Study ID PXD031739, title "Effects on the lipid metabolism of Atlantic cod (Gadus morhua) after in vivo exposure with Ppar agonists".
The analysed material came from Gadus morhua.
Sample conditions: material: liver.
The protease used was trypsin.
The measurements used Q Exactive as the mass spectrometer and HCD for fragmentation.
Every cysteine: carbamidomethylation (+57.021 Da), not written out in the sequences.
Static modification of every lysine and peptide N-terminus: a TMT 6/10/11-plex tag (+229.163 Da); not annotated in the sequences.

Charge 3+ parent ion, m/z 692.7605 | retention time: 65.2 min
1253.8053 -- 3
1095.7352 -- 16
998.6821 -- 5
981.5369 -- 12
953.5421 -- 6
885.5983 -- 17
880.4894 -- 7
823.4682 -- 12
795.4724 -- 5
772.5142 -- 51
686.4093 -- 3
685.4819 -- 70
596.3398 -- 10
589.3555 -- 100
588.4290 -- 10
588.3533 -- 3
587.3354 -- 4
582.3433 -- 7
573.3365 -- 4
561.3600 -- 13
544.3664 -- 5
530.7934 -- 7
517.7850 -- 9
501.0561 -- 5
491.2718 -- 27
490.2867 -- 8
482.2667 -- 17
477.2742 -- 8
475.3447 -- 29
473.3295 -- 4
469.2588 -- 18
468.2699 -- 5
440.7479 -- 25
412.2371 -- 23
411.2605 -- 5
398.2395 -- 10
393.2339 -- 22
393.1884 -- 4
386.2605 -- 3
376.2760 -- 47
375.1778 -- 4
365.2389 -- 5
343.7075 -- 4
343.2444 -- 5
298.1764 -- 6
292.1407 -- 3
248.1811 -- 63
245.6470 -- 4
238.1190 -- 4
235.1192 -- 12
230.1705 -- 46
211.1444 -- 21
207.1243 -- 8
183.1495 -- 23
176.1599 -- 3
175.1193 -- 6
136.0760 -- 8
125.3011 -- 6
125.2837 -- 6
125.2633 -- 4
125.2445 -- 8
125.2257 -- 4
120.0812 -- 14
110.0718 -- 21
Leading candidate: YPVPHGTPLISPLVK, 99%
Formula: C94[13C]8H164N20[15N]2O23 | Calculated mass: 2075.2549 Da | Precursor mass error: +2.3 ppm | Share of listed intensity explained: 77% | Cleavages seen: 14 of 14 | Precursor neutral mass: 2075.260 Da
Marked peaks: [(110.0718, "immonium H"), (136.0760, "immonium Y"), (183.1495, "int(PL-CO)"), (207.1243, "int(PH-CO)"), (211.1444, "int(PL)"), (230.1705, "tag ion"), (235.1192, "int(PH)"), (292.1407, "int(PHG)"), (298.1764, "int(ISP)"), (343.2444, "y4++"), (365.2389, "a1+"), (376.2760, "y1+"), (393.1884, "int(PHGT)"), (393.2339, "b1+"), (411.2605, "int(PLIS)"), (412.2371, "b5++"), (440.7479, "b6++"), (475.3447, "y2+"), (482.2667, "b7-H2O++"), (490.2867, "b2+"), (491.2718, "b7++"), (530.7934, "b8-H2O++"), (561.3600, "a3+"), (587.3354, "b9-H2O++"), (588.4290, "y3+"), (589.3555, "b3+"), (596.3398, "b9++"), (685.4819, "y4+"), (686.4093, "b4+"), (772.5142, "y5+"), (795.4724, "a5+"), (823.4682, "b5+"), (880.4894, "b6+"), (885.5983, "y6+"), (953.5421, "a7+"), (981.5369, "b7+"), (998.6821, "y7+"), (1095.7352, "y8+"), (1253.8053, "y10+")]